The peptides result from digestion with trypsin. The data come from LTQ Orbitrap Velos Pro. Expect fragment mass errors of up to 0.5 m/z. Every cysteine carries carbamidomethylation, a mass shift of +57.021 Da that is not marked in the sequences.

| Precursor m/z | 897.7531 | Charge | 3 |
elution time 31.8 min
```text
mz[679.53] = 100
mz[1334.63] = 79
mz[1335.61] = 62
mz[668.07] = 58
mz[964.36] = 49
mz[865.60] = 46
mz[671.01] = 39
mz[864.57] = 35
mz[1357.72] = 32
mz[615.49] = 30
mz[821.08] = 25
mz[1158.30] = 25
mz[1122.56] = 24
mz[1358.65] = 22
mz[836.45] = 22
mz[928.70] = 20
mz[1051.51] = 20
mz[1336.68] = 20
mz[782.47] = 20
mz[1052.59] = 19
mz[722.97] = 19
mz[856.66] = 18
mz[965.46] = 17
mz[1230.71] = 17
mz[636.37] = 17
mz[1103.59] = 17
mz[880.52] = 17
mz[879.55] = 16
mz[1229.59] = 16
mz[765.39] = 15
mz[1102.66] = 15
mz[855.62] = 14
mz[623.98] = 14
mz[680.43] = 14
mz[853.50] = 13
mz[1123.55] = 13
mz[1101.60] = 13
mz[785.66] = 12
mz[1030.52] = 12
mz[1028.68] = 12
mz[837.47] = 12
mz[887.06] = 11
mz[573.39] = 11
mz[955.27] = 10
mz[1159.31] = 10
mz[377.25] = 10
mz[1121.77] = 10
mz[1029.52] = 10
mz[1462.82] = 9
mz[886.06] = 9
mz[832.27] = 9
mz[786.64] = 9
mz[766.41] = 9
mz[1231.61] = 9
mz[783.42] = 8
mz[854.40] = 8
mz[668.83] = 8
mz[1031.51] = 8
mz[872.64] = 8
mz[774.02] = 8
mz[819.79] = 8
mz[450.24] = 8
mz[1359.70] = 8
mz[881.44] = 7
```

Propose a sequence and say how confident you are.
YGRPGGWQQAQQPDASGAAEWFAGR
Match probability: 99%

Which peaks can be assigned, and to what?
b12++: 679.53
y13: 1334.63
y13 M+1: 1335.61
y13++: 668.07
y9 or b19++: 964.36
b16++: 864.57
b12: 1357.72
b11++: 615.49
b15++: 821.08
y22++: 1158.30
y11: 1122.56
b12 M+1: 1358.65
y7: 836.45
b18++: 928.70
y10: 1051.51
y14-H2O++: 722.97
b23++: 1230.71
y5: 636.37
b11: 1229.59
y6: 765.39
b16-H2O++: 855.62
y11 M+1: 1123.55
b10: 1101.60
b14++: 785.66
b9: 1030.52
b20++: 1028.68
y7 M+1: 837.47
b3: 377.25
b21++: 1121.77
y14: 1462.82
y6 M+1: 766.41
b9 M+1: 1031.51
y4: 450.24

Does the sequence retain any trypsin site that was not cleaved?
Count: 0.

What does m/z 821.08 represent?
The annotation at m/z 821.08 is b15++, which stands for the first 15 residues (YGRPGGWQQAQQPDA), charge 2+.

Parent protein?
Uncharacterized protein Rv1265 (Rv1265, P9WM49), residues 48 to 72.